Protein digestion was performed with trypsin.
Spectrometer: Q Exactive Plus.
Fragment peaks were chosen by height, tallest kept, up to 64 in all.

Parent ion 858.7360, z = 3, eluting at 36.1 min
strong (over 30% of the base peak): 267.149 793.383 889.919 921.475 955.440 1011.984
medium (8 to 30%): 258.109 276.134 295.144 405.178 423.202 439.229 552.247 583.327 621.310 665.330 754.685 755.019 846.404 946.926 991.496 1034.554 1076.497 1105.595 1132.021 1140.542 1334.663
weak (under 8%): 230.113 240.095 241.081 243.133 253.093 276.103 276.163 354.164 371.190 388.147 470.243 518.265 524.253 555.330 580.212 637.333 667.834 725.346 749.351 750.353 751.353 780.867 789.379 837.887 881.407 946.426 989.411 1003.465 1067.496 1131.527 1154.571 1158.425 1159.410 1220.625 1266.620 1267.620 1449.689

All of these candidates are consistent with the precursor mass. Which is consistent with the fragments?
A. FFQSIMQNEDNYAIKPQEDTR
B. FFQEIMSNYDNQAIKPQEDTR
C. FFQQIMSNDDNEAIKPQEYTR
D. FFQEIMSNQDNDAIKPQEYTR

The answer is D, FFQEIMSNQDNDAIKPQEYTR. Matched b and y fragment ions: 10 for A, 12 for B, 10 for C and 22 for D.

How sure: 99%
Annotated peaks: {"y6": 793.38, "y16++": 955.44, "a2": 267.15, "y15++": 889.92, "y7": 921.48, "y17++": 1011.98, "b4": 552.25, "y18++": 1076.50, "QE internal": 258.11, "b3": 423.20, "b2": 295.14, "y19-NH3++": 1132.02, "y14++": 846.40, "y9": 1105.60, "FQE internal": 405.18, "y19++": 1140.54, "FQ internal": 276.13, "y8": 1034.55, "y16-NH3++": 946.93, "y3": 439.23, "b5": 665.33, "y11": 1334.66, "y11++": 667.83, "y15-NH3++": 881.41, "y12": 1449.69, "QEI internal": 371.19, "y13++": 789.38, "y18-H2O++": 1067.50, "y17-NH3++": 1003.47, "y13-NH3++": 780.87, "QE-CO internal": 230.11, "a5": 637.33, "y14-NH3++": 837.89, "y12++": 725.35, "y10": 1220.63, "a4": 524.25, "y16-H2O++": 946.43, "y19-H2O++": 1131.53, "y2": 276.16, "EI internal": 243.13}